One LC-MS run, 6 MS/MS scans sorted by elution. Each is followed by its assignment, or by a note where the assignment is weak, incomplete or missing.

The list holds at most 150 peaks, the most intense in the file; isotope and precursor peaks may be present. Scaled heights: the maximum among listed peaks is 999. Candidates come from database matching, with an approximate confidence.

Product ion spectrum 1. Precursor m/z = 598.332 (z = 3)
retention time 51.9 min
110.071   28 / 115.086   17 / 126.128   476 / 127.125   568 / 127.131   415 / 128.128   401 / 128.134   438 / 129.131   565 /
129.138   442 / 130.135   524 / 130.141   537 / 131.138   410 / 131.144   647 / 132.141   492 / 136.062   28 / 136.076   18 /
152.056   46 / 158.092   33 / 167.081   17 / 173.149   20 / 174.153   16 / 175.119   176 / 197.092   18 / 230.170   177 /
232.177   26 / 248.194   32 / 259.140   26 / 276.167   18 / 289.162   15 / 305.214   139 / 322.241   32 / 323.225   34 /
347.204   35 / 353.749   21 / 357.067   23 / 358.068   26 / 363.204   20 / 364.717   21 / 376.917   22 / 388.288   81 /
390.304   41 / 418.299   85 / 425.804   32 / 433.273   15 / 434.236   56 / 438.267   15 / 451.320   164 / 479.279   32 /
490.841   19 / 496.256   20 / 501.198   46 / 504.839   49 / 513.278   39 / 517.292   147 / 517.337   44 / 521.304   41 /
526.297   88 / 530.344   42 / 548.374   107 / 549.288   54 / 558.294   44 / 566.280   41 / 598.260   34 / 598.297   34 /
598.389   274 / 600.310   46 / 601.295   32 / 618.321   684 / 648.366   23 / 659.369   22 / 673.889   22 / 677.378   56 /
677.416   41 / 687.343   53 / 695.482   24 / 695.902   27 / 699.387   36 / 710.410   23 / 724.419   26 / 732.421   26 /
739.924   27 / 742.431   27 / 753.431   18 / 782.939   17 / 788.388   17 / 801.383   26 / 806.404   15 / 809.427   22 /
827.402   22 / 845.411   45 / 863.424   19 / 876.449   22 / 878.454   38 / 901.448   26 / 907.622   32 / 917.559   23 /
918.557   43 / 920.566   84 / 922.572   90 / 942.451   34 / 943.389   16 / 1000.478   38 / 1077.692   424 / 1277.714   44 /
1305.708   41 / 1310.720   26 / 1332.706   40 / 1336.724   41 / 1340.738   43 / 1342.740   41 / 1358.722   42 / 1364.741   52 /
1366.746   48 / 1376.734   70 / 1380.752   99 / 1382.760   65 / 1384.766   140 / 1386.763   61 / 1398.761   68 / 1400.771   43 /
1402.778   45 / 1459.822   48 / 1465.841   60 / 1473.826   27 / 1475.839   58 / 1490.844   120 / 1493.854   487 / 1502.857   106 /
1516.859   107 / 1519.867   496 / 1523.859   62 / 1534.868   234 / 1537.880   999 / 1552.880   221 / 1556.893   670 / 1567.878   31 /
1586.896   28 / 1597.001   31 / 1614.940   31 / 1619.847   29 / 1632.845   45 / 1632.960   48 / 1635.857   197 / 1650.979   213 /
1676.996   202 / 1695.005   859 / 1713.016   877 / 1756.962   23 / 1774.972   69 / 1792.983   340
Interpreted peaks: 175.119 y1+ | 276.167 y2+ | 347.204 y3+ | 434.236 y4+ | 618.321 y6+ | 943.389 y9+ | 418.299 b1+ | 425.804 b2++ | 907.622 b3+ | 504.839 b4++ | 158.092 y1-NH3+ | 259.140 y2-NH3+ | 600.310 y6-H2O+ | 601.295 y6-NH3+ | 687.343 y7-H3PO4+ | 788.388 y8-H3PO4+ | 845.411 y9-H3PO4+ | 1277.714 y10-H3PO4+ | 1077.692 b5-H3PO4+ | 390.304 a1+ | 1792.983 prec+ | 305.214 tag ion | 126.128 reporter ion | 127.125 reporter ion | 127.131 reporter ion | 128.128 reporter ion | 128.134 reporter ion | 129.131 reporter ion | 129.138 reporter ion | 130.135 reporter ion | 130.141 reporter ion | 131.138 reporter ion | 131.144 reporter ion | 132.141 reporter ion
Potential peptides: {"[TMTpro]-LK[TMTpro]GTS[Phospho]PSSATR": 0.99}
PTMs: a TMTpro tag on the N-terminus, a TMTpro tag on K2 and phosphorylation on S5
Chemical formula: C61[13C]14H132N17[15N]4O26P
Bonds covered: 9 of 10
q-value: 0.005

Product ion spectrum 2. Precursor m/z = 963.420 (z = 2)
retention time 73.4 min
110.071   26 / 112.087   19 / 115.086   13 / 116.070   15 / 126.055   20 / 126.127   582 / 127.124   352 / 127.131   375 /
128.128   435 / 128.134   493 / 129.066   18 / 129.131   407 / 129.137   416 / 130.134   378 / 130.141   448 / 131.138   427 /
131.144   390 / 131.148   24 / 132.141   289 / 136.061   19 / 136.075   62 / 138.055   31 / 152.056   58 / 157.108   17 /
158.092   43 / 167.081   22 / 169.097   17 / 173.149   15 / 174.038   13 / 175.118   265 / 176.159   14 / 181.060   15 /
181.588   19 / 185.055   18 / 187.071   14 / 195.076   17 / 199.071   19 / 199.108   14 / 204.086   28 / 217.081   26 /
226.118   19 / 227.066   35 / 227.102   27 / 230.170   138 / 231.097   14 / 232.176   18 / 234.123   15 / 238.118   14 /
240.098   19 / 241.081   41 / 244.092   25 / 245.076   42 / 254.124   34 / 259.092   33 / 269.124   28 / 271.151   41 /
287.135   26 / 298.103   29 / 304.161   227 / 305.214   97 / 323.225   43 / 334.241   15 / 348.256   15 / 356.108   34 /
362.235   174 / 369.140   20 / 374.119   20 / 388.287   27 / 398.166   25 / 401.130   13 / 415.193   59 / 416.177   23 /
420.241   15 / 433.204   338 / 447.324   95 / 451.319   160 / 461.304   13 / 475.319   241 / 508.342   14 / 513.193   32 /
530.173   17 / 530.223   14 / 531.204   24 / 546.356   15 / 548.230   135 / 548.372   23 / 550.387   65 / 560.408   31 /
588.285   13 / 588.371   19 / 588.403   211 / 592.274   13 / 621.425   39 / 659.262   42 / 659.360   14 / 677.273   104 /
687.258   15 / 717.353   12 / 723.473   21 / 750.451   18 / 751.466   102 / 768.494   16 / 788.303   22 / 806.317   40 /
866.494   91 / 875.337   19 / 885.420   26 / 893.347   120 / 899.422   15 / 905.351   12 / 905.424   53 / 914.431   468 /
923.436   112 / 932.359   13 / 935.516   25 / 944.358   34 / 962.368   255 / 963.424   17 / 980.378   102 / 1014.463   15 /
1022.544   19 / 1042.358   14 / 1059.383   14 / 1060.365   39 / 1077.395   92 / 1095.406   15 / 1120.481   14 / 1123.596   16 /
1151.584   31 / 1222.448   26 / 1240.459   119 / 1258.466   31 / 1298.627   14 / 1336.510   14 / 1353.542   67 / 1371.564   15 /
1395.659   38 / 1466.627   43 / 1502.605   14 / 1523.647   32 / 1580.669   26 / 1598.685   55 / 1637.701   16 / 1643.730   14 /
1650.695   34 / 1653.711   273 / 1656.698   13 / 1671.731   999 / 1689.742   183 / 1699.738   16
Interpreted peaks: 175.118 y1+ | 304.161 y2+ | 433.204 y3+ | 548.230 y4+ | 677.273 y5+ | 806.317 y6+ | 893.347 y7+ | 362.235 b1+ | 475.319 b2+ | 588.403 b3+ | 751.466 b4+ | 866.494 b5+ | 157.108 y1-H2O+ | 158.092 y1-NH3+ | 287.135 y2-NH3+ | 415.193 y3-H2O+ | 416.177 y3-NH3+ | 530.223 y4-H2O+ | 531.204 y4-NH3+ | 659.262 y5-H2O+ | 788.303 y6-H2O+ | 875.337 y7-H2O+ | 1077.395 y9-H3PO4+ | 1240.459 y10-H3PO4+ | 1353.542 y11-H3PO4+ | 1466.627 y12-H3PO4+ | 935.516 b6-H3PO4+ | 1022.544 b7-H3PO4+ | 1151.584 b8-H3PO4+ | 1395.659 b10-H3PO4+ | 334.241 a1+ | 447.324 a2+ | 560.408 a3+ | 723.473 a4+ | 914.431 prec-H3PO4++ | 963.424 prec++ | 199.071 int. SE-H2O | 217.081 int. SE | 227.066 int. ED-H2O | 231.097 int. EE-CO | 241.081 int. EE-H2O | 245.076 int. ED | 259.092 int. EE | 356.108 int. EED-H2O | 374.119 int. EED | 112.087 imm. R-NH3 | 136.075 imm. Y | 305.214 tag ion | 126.127 reporter ion | 127.124 reporter ion | 127.131 reporter ion | 128.128 reporter ion | 128.134 reporter ion | 129.131 reporter ion | 129.137 reporter ion | 130.134 reporter ion | 130.141 reporter ion | 131.138 reporter ion | 131.144 reporter ion | 131.148 reporter ion | 132.141 reporter ion
Potential peptides: {"[TMTpro]-GLLYDS[Phospho]SEEDEER": 0.95, "[TMTpro]-GLLYDSS[Phospho]EEDEER": 0.05}
Same sequence; the site is what is uncertain.
PTMs: a TMTpro tag on the N-terminus and phosphorylation on S6
Chemical formula: C71[13C]7H122N17[15N]2O35P
Bonds covered: 12 of 12
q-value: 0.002

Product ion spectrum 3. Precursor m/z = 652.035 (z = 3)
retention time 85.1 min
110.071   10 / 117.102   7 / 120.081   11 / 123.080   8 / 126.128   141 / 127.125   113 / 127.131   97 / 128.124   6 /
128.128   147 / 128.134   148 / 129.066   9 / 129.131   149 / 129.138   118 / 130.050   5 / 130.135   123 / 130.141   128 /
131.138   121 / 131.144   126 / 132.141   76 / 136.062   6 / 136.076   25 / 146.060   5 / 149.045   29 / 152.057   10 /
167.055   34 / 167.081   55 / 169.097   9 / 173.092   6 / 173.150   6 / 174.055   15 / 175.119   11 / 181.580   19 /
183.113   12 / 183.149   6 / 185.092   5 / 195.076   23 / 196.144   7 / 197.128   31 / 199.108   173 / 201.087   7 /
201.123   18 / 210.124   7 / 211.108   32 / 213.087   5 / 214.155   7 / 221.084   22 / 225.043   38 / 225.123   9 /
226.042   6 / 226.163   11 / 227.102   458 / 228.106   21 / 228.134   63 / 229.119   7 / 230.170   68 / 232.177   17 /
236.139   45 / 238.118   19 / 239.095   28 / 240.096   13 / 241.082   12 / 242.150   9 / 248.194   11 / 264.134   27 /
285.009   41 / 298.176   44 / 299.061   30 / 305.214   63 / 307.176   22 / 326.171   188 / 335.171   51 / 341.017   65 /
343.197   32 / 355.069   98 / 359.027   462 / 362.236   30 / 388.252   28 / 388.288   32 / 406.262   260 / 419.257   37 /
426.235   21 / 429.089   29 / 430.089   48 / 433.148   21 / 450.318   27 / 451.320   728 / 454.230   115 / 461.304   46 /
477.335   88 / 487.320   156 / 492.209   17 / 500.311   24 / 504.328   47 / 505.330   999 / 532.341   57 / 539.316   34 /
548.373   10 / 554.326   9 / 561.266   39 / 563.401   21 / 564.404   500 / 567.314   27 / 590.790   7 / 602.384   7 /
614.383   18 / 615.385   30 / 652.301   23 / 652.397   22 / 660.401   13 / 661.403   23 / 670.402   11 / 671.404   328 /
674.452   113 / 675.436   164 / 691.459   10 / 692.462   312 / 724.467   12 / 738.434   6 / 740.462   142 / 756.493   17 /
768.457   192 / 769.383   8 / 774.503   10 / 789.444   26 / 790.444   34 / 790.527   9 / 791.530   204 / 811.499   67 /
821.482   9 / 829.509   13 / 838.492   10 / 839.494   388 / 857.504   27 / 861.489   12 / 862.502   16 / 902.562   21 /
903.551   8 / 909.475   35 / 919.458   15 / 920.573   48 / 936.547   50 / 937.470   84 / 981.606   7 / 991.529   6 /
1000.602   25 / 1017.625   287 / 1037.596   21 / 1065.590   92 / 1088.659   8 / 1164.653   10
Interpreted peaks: 451.320 y1+ | 226.163 y1++ | 564.404 y2+ | 692.462 y3+ | 791.530 y4+ | 920.573 y5+ | 1017.625 y6+ | 1088.659 y7+ | 406.262 b1+ | 505.330 b2+ | 602.384 b3+ | 769.383 b4+ | 937.470 b6+ | 674.452 y3-H2O+ | 675.436 y3-NH3+ | 774.503 y4-NH3+ | 902.562 y5-H2O+ | 903.551 y5-NH3+ | 1000.602 y6-NH3+ | 500.311 y6-H2O++ | 487.320 b2-H2O+ | 671.404 b4-H3PO4+ | 768.457 b5-H3PO4+ | 839.494 b6-H3PO4+ | 919.458 b6-H2O+ | 936.547 b7-H3PO4+ | 1065.590 b8-H3PO4+ | 1164.653 b9-H3PO4+ | 477.335 a2+ | 909.475 a6+ | 169.097 int. PA | 197.128 int. VP | 199.108 int. PE-CO | 201.123 int. EV-CO | 211.108 int. EV-H2O | 214.155 int. QL-CO | 227.102 int. PE | 228.134 int. VQ | 229.119 int. EV | 242.150 int. QL | 326.171 int. PEV | 433.148 int. PS[Phospho]PA | 454.230 int. PEVQ | 567.314 int. PEVQL | 305.214 tag ion | 126.128 reporter ion | 127.125 reporter ion | 127.131 reporter ion | 128.124 reporter ion | 128.128 reporter ion | 128.134 reporter ion | 129.131 reporter ion | 129.138 reporter ion | 130.135 reporter ion | 130.141 reporter ion | 131.138 reporter ion | 131.144 reporter ion | 132.141 reporter ion | 228.106 int. PE isotope
Potential peptides: {"[TMTpro]-TVPS[Phospho]PAPEVQLK[TMTpro]": 0.99}
PTMs: a TMTpro tag on the N-terminus, phosphorylation on S4 and a TMTpro tag on K12
Chemical formula: C73[13C]14H147N16[15N]4O27P
Bonds covered: 11 of 11
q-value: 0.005
Termini: one end was not made by the enzyme

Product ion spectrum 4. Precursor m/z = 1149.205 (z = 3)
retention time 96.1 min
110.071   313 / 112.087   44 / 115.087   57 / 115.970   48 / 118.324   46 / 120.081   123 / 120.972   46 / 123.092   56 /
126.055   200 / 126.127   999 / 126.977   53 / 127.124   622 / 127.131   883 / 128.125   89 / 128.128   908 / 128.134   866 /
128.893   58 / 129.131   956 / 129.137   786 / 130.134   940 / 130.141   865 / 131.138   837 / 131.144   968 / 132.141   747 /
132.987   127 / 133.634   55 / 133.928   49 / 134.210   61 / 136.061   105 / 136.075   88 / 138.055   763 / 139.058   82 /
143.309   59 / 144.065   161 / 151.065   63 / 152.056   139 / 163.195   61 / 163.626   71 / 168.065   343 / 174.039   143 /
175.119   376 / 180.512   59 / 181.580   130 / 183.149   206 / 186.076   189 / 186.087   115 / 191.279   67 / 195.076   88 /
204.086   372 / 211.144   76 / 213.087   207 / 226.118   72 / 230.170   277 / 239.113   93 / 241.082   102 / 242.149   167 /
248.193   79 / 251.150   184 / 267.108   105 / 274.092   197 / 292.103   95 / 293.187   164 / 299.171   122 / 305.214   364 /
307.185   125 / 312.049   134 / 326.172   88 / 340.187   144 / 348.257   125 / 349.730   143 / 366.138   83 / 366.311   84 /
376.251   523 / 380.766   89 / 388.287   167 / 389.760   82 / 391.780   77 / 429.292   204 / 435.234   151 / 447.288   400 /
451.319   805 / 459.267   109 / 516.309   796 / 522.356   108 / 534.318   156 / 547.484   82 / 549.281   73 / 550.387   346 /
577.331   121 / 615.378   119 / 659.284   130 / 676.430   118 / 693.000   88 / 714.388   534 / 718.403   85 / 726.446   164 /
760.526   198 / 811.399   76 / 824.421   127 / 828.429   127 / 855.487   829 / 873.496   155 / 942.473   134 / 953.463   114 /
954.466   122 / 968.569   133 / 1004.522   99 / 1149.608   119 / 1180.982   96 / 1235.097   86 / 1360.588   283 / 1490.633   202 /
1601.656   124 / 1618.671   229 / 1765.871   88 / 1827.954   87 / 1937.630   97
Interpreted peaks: 175.119 y1+ | 459.267 y4+ | 714.388 y7+ | 828.429 y8+ | 942.473 y9+ | 1360.588 y12+ | 1618.671 y14+ | 376.251 b1+ | 447.288 b2+ | 824.421 b5+ | 953.463 b6+ | 811.399 y8-NH3+ | 1601.656 y14-NH3+ | 516.309 b3-H3PO4+ | 726.446 b5-H3PO4+ | 855.487 b6-H3PO4+ | 968.569 b7-H3PO4+ | 348.257 a1+ | 299.171 int. LQG | 326.172 int. LPD | 340.187 int. PLE | 110.071 imm. H | 112.087 imm. R-NH3 | 305.214 tag ion | 126.127 reporter ion | 127.124 reporter ion | 127.131 reporter ion | 128.125 reporter ion | 128.128 reporter ion | 128.134 reporter ion | 129.131 reporter ion | 129.137 reporter ion | 130.134 reporter ion | 130.141 reporter ion | 131.138 reporter ion | 131.144 reporter ion | 132.141 reporter ion | 954.466 b6+ isotope
Potential peptides: {"[TMTpro]-AAS[Phospho]PLELQGLPDLHEEC[Carbamidomethyl]EENNPSAGNLR selected as M+1": 0.90}
PTMs: a TMTpro tag on the N-terminus, phosphorylation on S3 and carbamidomethylation on C17
Chemical formula: C135[13C]7H228N39[15N]2O54PS
Bonds covered: 11 of 27
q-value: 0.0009

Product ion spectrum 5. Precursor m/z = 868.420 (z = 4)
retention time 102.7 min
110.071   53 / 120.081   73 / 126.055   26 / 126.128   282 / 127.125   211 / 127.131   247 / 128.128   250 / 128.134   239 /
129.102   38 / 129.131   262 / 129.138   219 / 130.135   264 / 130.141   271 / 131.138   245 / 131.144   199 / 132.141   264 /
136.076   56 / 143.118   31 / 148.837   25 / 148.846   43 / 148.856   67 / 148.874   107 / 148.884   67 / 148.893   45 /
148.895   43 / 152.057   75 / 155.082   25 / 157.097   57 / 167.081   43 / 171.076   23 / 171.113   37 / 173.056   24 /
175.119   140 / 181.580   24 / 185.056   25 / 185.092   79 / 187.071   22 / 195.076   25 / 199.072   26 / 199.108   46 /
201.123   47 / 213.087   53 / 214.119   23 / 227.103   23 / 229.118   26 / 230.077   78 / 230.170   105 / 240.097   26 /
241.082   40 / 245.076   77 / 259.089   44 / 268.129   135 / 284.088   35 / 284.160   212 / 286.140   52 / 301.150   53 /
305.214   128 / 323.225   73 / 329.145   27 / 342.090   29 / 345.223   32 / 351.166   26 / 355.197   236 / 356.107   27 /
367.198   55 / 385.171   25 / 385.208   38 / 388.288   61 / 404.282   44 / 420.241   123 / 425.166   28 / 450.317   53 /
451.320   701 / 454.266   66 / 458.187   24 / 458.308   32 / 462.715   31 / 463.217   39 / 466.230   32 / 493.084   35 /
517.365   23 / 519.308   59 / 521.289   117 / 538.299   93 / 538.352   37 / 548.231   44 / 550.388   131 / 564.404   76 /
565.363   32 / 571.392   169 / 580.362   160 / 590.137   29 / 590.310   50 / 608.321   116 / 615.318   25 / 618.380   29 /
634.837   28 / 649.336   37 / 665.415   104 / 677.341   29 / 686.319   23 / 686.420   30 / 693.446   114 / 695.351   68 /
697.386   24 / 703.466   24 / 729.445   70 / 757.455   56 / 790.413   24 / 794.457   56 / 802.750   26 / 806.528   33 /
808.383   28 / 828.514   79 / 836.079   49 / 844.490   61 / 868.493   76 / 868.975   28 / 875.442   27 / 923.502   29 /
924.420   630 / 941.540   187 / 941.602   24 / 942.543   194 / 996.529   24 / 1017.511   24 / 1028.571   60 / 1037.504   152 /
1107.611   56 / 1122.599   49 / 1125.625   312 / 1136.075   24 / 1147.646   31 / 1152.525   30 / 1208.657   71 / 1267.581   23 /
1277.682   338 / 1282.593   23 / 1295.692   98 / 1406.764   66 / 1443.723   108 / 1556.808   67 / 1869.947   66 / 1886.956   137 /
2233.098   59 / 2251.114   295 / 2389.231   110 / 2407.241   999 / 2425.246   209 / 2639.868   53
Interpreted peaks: 175.119 y1+ | 345.223 y3+ | 458.308 y4+ | 571.392 y5+ | 686.420 y6+ | 757.455 y7+ | 844.490 y8+ | 941.540 y9+ | 1028.571 y10+ | 1125.625 y11+ | 420.241 b1+ | 521.289 b2+ | 608.321 b3+ | 695.351 b4+ | 924.420 b6+ | 1037.504 b7+ | 1152.525 b8+ | 1107.611 y11-H2O+ | 1208.657 y12-H2O+ | 1295.692 y13-H2O+ | 590.310 b3-H2O+ | 677.341 b4-H2O+ | 214.119 int. GGV | 230.077 int. N[Deamidated]GG | 286.140 int. IN[Deamidated]G | 329.145 int. N[Deamidated]GGV | 385.208 int. PSTV | 458.187 int. NDIN[Deamidated] | 305.214 tag ion | 126.128 reporter ion | 127.125 reporter ion | 127.131 reporter ion | 128.128 reporter ion | 128.134 reporter ion | 129.131 reporter ion | 129.138 reporter ion | 130.135 reporter ion | 130.141 reporter ion | 131.138 reporter ion | 131.144 reporter ion | 132.141 reporter ion | 942.543 y9+ isotope
Potential peptides: {"[TMTpro]-DTSSNDIN[Deamidated]GGVEPT[Phospho]PSTVSTPSPSADLLGLR selected as M+1": 0.85}
PTMs: a TMTpro tag on the N-terminus, deamidation on N8 and phosphorylation on T14
Chemical formula: C136[13C]7H235N36[15N]2O59P
Bonds covered: 17 of 30

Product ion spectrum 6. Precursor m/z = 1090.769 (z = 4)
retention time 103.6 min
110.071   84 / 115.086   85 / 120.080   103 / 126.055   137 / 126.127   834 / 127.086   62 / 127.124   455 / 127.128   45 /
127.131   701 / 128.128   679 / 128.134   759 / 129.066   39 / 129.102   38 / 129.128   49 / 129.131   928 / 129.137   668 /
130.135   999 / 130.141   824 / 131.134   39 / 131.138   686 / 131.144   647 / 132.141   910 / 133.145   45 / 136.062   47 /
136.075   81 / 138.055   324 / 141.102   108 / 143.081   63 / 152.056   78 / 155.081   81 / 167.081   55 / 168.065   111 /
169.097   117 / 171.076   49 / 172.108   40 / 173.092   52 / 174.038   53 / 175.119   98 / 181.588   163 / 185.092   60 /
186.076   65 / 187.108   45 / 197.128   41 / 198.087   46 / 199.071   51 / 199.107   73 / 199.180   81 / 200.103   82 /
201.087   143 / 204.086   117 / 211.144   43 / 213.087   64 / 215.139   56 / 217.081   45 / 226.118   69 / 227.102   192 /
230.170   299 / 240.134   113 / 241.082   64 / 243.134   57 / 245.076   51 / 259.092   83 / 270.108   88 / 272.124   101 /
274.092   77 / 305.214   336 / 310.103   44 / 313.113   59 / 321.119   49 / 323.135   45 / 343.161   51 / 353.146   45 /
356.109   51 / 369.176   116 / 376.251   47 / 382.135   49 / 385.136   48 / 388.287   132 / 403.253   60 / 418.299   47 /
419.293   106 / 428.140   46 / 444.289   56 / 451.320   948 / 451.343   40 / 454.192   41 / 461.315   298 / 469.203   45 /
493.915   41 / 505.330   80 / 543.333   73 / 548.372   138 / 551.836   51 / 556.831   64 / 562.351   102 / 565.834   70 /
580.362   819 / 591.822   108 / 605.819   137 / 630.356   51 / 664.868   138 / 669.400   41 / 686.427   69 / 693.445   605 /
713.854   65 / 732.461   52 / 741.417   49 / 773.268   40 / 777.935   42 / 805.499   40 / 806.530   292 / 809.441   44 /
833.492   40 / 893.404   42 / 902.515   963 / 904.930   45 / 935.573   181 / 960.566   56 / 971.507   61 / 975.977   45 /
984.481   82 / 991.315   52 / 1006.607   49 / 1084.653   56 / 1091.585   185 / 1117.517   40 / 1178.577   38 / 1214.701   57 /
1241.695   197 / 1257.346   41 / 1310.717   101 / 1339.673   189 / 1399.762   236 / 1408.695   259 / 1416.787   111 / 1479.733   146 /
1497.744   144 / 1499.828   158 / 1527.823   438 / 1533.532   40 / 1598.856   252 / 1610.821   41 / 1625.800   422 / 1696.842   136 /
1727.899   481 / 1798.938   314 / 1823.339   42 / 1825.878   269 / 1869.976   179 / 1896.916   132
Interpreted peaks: 451.320 y1+ | 580.362 y2+ | 693.445 y3+ | 806.530 y4+ | 935.573 y5+ | 1006.607 y6+ | 461.315 b1+ | 686.427 b3+ | 833.492 b4+ | 565.834 b7++ | 630.356 b8++ | 1497.744 b10+ | 1625.800 b11+ | 1696.842 b12+ | 1825.878 b13+ | 1896.916 b14+ | 984.481 b15++ | 562.351 y2-H2O+ | 1214.701 y9-NH3+ | 1117.517 y19-NH3++ | 669.400 b3-NH3+ | 902.515 b5-H2O+ | 556.831 b7-H2O++ | 1241.695 b8-H2O+ | 664.868 b9-H2O++ | 1479.733 b10-H2O+ | 904.930 b13-NH3++ | 805.499 a4+ | 115.086 int. AA-CO | 127.086 int. GP-CO | 141.102 int. PA-CO | 143.081 int. AA | 155.081 int. GP | 167.081 int. SP-H2O | 169.097 int. PA | 172.108 int. QA-CO | 173.092 int. AE-CO | 185.092 int. SP | 199.071 int. ES-H2O | 200.103 int. QA | 201.087 int. AE | 211.144 int. PI | 215.139 int. IE-CO | 217.081 int. ES | 226.118 int. PQ | 240.134 int. PAA | 241.082 int. EE-H2O | 243.134 int. IE | 245.076 int. DE | 259.092 int. EE | 270.108 int. DGP | 272.124 int. AEA | 343.161 int. AEAA | 369.176 int. PAAE | 385.136 int. DDGP | 120.080 imm. F | 305.214 tag ion | 126.127 reporter ion | 127.124 reporter ion | 127.128 reporter ion | 127.131 reporter ion | 128.128 reporter ion | 128.134 reporter ion | 129.128 reporter ion | 129.131 reporter ion | 129.137 reporter ion | 130.135 reporter ion | 130.141 reporter ion | 131.134 reporter ion | 131.138 reporter ion | 131.144 reporter ion | 132.141 reporter ion | 133.145 reporter ion
Potential peptides: {"[TMTpro]-RPQFSPIESC[Trioxidation]QAEAAAASNGTGDEEDDGPAAELLEK[TMTpro]": 0.35}

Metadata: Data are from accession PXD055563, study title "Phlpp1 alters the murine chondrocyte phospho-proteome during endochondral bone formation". The sample analysed here came from Mus musculus. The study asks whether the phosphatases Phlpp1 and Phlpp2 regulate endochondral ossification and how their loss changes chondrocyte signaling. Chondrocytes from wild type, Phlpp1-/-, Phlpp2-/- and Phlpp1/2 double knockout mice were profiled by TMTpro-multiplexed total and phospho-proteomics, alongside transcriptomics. Sample conditions: material: chondrocytes; extract: phosphopeptide enriched (Fe-NTA); fraction: 10. Enzyme used for proteolysis: trypsin. Data were collected on Orbitrap Fusion Lumos.